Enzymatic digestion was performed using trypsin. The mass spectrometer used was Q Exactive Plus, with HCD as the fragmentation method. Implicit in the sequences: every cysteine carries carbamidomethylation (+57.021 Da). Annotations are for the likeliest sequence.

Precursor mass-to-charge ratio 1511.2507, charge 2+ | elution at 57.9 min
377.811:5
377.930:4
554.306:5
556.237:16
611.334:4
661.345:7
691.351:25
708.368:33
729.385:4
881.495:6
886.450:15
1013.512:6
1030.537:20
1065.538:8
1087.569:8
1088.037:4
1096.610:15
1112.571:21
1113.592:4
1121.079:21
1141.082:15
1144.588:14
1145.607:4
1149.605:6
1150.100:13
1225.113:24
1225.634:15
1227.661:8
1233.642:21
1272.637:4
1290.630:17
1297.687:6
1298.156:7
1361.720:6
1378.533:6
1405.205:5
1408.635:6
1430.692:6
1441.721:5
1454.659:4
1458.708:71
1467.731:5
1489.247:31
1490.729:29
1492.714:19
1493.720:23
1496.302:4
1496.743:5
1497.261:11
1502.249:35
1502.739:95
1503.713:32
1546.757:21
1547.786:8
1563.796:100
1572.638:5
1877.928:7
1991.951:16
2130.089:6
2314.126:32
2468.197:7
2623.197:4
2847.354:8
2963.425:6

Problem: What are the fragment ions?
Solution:
- 554.306: y5
- 611.334: y6 +G
- 708.368: y7 +P
- 1030.537: y10 +PPQ
- 1087.569: y11 +G
- 1144.588: y12 +G
- 1272.637: y13 +Q
- 1563.796: y16 +PPP
- 1121.079: y22^2
- 1149.605: y23^2 +G
- 1233.642: y25^2 +PA
- 1297.687: y26^2 +Q
- 1361.720: y27^2 +Q
- 1405.205: y28^2 +S
- 556.237: b5
- 1458.708: b14
- 1877.928: b18
- 1991.951: b20 +GG
- 2314.126: b23 +PPQ
- 2468.197: b25 +PG
- 2847.354: b29
- 691.351: y7-NH3
- 1013.512: y10-NH3
- 1546.757: y16-NH3
- 1112.571: y22-NH3^2
- 1141.082: y23-NH3^2
- 1225.113: y25-NH3^2
- 1502.249: precursor-H2O^2
- 1502.739: precursor-NH3^2
- 1150.100: y23^2+i

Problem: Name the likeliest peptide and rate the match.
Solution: [-17.0265]-QTSQQPAGPPAQQRPPPQGGPPQPGPGPQR - 99%

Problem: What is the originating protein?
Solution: Synapsin-1 (Syn1, O88935), residues 447 to 476.

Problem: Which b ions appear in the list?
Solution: b5, b14, b18, b20, b23, b25 and b29.